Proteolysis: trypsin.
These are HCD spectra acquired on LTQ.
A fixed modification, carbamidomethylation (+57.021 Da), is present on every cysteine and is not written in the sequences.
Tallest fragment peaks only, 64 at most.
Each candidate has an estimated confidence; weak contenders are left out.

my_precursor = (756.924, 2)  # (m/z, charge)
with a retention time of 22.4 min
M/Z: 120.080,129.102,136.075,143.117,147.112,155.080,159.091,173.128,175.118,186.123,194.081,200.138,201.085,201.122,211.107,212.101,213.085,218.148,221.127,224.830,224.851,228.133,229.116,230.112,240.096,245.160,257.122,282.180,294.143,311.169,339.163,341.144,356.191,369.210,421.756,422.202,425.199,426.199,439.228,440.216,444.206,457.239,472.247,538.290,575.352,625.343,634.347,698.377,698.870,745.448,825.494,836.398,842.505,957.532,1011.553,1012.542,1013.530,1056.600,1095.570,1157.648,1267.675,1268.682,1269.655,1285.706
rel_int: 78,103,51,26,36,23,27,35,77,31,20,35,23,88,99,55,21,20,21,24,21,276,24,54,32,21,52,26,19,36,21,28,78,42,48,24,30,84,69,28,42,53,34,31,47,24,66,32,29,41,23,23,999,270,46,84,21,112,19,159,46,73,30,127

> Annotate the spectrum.
175.118  y1
575.352  y5
745.448  y7
842.505  y8
421.756  y8++
957.532  y9
1056.600  y10
1157.648  y11
1285.706  y12
228.133  b2
356.191  b3
457.239  b4
1268.682  y12-NH3
634.347  y12-H2O++
698.377  y13-H2O++
698.870  y13-NH3++
211.107  b2-NH3
339.163  b3-NH3
439.228  b4-H2O
440.216  b4-NH3
538.290  b5-H2O
200.138  a2
155.080  int PG
173.128  int TV-CO
201.122  int TV
212.101  int QT-H2O
213.085  int DP
230.112  int QT
257.122  int QQ
369.210  int PGLT
444.206  int QTVD

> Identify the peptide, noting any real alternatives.
VQQTVDPGLTSLVR
Match confidence: high, 99%
Alternative assignments: nothing close

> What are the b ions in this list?
b2, b3 and b4.

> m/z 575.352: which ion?
It is y5 at m/z 575.352: the last 5 residues (TSLVR), charge 1+.

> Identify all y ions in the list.
y1, y5, y7, y8, y9, y10, y11 and y12.

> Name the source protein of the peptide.
(thale cress) hypothetical protein (At3g55290, A0A654FFZ1), residues 235 to 248; number of other genes with the same peptide: 3.